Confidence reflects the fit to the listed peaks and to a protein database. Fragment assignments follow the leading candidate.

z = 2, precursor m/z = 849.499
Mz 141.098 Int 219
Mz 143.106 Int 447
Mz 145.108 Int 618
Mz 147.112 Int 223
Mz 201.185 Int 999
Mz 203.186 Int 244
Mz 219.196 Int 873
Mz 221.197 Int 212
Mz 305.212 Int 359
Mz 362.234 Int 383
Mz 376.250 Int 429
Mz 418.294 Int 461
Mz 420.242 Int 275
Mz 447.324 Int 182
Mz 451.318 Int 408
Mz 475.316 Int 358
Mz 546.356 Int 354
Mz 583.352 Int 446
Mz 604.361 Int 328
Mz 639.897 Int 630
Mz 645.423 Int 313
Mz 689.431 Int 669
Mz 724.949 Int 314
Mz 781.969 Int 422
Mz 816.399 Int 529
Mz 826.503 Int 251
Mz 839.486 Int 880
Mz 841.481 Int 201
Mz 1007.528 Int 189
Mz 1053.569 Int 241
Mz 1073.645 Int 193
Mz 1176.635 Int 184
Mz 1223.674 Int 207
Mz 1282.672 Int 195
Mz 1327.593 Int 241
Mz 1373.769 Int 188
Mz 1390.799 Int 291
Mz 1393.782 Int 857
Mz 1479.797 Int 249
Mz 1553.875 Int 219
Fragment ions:
- y1 +K[iTRAQ8plex], 451.318
- y7, 1053.569
- y9 +AV, 1223.674
- b1 +[iTRAQ8plex]-G, 362.234
- b2 +I, 475.316
- b3 +A, 546.356
- b4 +V, 645.423
- b9, 1176.635
- a2, 447.324
- cleaved tag, 305.212
Potential peptides: {"[iTRAQ8plex]-GIAVSSVEEAK[iTRAQ8plex]": "99%"}
Modifications: an iTRAQ 8-plex tag on the N-terminus and an iTRAQ 8-plex tag on K11
Calculated mass: 1696.9821 Da
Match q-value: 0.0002
Measured neutral mass: 1696.983 Da

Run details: Organisms in this study: Lupinus albus and Lupinus mutabilis. Sample conditions: material: embryonic axes; time: 96 h in vitro culture; medium: Heller medium. Proteins were digested with trypsin. MS used: Q Exactive.